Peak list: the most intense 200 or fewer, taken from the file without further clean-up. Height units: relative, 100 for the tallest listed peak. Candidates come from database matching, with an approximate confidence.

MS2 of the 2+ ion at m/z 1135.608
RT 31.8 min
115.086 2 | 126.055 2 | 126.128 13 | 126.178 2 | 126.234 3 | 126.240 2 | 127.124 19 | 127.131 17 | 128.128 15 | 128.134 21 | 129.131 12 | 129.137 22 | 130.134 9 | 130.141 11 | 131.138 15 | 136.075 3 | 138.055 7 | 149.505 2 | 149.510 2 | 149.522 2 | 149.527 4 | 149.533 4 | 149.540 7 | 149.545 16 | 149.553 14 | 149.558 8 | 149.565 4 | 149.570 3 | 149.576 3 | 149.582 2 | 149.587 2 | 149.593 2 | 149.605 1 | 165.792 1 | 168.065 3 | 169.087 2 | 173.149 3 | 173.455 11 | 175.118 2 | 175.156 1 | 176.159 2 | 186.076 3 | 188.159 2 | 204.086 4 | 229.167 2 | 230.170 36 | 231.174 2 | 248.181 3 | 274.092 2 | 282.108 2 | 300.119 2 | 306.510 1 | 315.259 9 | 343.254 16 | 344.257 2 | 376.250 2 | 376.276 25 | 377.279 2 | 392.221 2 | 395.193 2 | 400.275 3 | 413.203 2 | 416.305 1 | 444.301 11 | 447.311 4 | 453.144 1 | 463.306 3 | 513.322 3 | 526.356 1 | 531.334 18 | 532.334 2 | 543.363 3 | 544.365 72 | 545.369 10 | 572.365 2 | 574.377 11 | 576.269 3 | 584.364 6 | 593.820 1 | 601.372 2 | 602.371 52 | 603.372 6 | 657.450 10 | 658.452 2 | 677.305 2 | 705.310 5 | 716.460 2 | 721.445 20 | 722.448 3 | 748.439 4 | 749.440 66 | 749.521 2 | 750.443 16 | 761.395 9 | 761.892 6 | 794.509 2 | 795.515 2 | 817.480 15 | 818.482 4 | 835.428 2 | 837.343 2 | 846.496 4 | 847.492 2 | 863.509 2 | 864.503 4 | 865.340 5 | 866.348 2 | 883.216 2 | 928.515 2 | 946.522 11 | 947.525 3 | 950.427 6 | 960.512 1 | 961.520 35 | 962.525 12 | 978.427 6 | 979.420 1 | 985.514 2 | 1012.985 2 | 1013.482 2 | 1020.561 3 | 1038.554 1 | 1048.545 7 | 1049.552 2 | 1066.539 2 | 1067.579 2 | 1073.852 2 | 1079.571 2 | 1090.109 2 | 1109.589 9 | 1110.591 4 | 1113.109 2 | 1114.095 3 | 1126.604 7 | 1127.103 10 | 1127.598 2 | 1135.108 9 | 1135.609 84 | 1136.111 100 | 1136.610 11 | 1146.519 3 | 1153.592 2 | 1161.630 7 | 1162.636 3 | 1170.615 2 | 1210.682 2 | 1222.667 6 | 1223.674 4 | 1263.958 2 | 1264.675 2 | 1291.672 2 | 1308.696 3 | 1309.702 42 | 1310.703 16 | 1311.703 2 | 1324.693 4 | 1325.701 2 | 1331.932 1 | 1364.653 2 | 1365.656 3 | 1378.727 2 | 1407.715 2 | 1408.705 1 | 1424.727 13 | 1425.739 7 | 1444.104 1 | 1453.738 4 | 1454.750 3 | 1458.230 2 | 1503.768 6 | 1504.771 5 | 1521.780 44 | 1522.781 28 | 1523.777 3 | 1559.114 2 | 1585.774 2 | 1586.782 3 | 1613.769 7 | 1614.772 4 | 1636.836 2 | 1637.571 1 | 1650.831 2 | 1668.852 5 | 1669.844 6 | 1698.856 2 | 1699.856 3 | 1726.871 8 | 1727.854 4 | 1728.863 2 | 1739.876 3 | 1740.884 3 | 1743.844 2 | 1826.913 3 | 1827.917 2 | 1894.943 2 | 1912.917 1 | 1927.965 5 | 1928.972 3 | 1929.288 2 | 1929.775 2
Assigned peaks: [(376.28, "y1"), (447.31, "y2"), (544.37, "y3"), (657.45, "y4"), (817.48, "y5"), (946.52, "y6"), (1109.59, "y7"), (1222.67, "y8"), (1309.70, "y9"), (1424.73, "y10"), (1521.78, "y11"), (761.40, "y11++"), (1668.85, "y12"), (1739.88, "y13"), (1826.91, "y14"), (1927.97, "y15"), (343.25, "b1"), (444.30, "b2"), (531.33, "b3"), (602.37, "b4"), (749.44, "b5"), (846.50, "b6"), (961.52, "b7"), (1048.55, "b8"), (1161.63, "b9"), (1324.69, "b10"), (1453.74, "b11"), (1613.77, "b12"), (1726.87, "b13"), (1894.94, "b15"), (526.36, "y3-H2O"), (928.52, "y6-H2O"), (1407.72, "y10-NH3"), (1503.77, "y11-H2O"), (1650.83, "y12-H2O"), (513.32, "b3-H2O"), (584.36, "b4-H2O"), (315.26, "a1"), (416.31, "a2"), (574.38, "a4"), (721.45, "a5"), (1020.56, "a8"), (1425.74, "a11"), (1585.77, "a12"), (1698.86, "a13"), (1126.60, "parent-H2O++"), (1135.61, "parent++"), (282.11, "int PDS-H2O"), (300.12, "int PDS"), (413.20, "int PDSL"), (453.14, "int YEC(cam)"), (576.27, "int PDSLY"), (705.31, "int PDSLYE"), (136.08, "Imm-Y"), (230.17, "intact tag"), (126.13, "reporter"), (127.12, "reporter"), (127.13, "reporter"), (128.13, "reporter"), (128.13, "reporter"), (129.13, "reporter"), (129.14, "reporter"), (130.13, "reporter"), (130.14, "reporter"), (131.14, "reporter"), (231.17, "intact tag isotope"), (344.26, "b1 isotope"), (377.28, "y1 isotope"), (532.33, "b3 isotope"), (545.37, "y3 isotope"), (603.37, "b4 isotope"), (658.45, "y4 isotope"), (722.45, "a5 isotope"), (750.44, "b5 isotope"), (761.89, "y11++ isotope"), (818.48, "y5 isotope"), (947.53, "y6 isotope"), (962.53, "b7 isotope"), (1049.55, "b8 isotope"), (1110.59, "y7 isotope"), (1127.10, "parent-H2O++ isotope"), (1127.60, "parent-H2O++ 2nd isotope"), (1136.11, "parent++ isotope"), (1136.61, "parent++ 2nd isotope"), (1162.64, "b9 isotope"), (1223.67, "y8 isotope"), (1310.70, "y9 isotope"), (1311.70, "y9 2nd isotope"), (1325.70, "b10 isotope"), (1454.75, "b11 isotope"), (1504.77, "y11-H2O isotope"), (1522.78, "y11 isotope"), (1523.78, "y11 2nd isotope"), (1614.77, "b12 isotope"), (1669.84, "y12 isotope"), (1699.86, "a13 isotope"), (1740.88, "y13 isotope"), (1827.92, "y14 isotope"), (1928.97, "y15 isotope")]
Rank 1: (tmt)-LTSAFPDSLYEC(cam)LPAK(tmt)
Estimated probability: 99%
Backbone bonds with an ion: 15 of 15 | Source protein: A-kinase anchor protein 3 (AKAP3, O75969) | Location: 706-721 | Observed mass: 2269.201 Da | Order not shown by the fragments: none

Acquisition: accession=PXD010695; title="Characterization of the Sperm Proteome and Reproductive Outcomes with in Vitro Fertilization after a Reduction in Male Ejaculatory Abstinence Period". Biological source: Homo sapiens. Sample details: material: sperm from semen; clinical group: normal. Digestion protease: trypsin. These are HCD spectra acquired on Orbitrap Fusion.